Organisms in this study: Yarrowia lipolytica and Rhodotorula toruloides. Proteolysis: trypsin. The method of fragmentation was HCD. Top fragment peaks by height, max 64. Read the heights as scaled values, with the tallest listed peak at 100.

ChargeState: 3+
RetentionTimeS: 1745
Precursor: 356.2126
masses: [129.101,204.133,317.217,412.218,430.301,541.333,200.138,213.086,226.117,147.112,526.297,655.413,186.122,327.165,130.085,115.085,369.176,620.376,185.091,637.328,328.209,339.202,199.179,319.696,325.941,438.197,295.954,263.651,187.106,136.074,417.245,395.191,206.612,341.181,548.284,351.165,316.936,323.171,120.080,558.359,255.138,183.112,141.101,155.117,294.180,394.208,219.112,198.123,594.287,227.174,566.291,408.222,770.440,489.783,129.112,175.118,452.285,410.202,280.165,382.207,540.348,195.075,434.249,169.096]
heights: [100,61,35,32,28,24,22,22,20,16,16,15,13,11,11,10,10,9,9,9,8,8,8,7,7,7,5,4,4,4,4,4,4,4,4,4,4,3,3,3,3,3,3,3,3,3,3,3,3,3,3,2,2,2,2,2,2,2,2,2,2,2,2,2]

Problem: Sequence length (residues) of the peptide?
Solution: 10 residues long.

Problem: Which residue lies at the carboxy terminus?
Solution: K, that is, lysine.

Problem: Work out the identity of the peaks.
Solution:
ion	m/z
y1-18	129.101
y2	204.133
y3	317.217
b4	412.218
y4	430.301
y5-17	541.333
b2	200.138
internal PD	213.086
internal PQ	226.117
y1	147.112
y6	655.413
y2-18	186.122
y1-17	130.085
internal PD-28	185.091
b6	637.328
y6(2+)	328.209
internal PQL	339.202
internal LL-28	199.179
y6-17(2+)	319.696
internal PDPQ	438.197
y2-17	187.106
b4-17	395.191
b4(2+)	206.612
internal KPD	341.181
y5	558.359
b5(2+)	255.138
b2-17	183.112
b4-18	394.208
internal PQ-28	198.123
internal LL	227.174
y7	770.440
y9-17(2+)	489.783
internal PQLL	452.285
b3-17	280.165
y8(2+)	434.249

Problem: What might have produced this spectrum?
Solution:
#1 AKPDPQLLGK | 0.99

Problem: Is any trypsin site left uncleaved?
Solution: No missed sites.

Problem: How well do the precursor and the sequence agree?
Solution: Theory gives m/z 356.2134; the error is then -2.1 ppm.

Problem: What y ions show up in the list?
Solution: y1, y2, y3, y4, y5, y6, y7 and y8.

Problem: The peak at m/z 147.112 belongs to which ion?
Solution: That's y1 at m/z 147.112, in other words the last residue (K), charge 1+.